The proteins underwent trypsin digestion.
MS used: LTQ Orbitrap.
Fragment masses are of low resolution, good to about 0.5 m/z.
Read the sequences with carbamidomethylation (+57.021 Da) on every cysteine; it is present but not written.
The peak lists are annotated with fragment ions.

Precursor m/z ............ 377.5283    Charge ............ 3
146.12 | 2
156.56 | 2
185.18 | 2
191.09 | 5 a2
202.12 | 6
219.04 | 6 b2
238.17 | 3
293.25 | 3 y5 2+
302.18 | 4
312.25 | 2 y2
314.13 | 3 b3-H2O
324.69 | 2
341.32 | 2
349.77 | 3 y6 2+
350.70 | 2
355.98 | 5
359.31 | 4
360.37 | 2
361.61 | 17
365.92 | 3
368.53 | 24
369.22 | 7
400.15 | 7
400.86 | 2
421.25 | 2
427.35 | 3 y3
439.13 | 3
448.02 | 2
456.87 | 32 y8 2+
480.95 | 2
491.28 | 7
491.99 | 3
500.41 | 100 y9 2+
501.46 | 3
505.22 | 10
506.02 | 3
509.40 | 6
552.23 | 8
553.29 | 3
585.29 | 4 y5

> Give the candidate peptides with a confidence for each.
MSLTLSADHR
Estimated confidence: almost certain, 99%
Other contenders: n/a

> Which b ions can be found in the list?
b2.

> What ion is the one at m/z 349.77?
The ion at m/z 349.77 is y6 2+, corresponding to the last 6 residues (LSADHR), charge 2+.